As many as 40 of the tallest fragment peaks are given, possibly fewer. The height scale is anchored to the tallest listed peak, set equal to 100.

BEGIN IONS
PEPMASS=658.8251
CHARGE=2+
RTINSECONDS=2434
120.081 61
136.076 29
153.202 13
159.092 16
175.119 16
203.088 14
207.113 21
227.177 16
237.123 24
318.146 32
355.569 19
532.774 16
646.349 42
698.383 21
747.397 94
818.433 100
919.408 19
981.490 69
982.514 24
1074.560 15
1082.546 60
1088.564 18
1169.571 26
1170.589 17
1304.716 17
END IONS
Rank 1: FSTYATWWVR (confidence 99%)
Molecular formula: C65H85N15O15; Calculated mass: 1315.6350 Da; Matched intensity: 73%; Cleavages seen: 7 of 9; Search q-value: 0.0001; Precursor neutral mass: 1315.636 Da; Order not fixed by the main ion series: W7-V9
Identified fragments:
| m/z | ion |
|---|---|
| 818.433 | y6 |
| 747.397 | y5 |
| 981.490 | y7 |
| 120.081 | imm(F) |
| 1082.546 | y8 |
| 646.349 | y4 |
| 318.146 | b3-H2O |
| 136.076 | imm(Y) |
| 1169.571 | y9 |
| 207.113 | a2 |
| 532.774 | y8-H2O²⁺ |
| 175.119 | y1 |
| 159.092 | imm(W) |

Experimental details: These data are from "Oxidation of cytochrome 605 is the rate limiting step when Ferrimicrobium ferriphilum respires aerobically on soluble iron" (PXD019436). The sample material stems from Ferrimicrobium acidiphilum DSM 19497. Enzymatic digestion was performed using trypsin. Spectra were acquired by HCD fragmentation; the instrument was Orbitrap Fusion.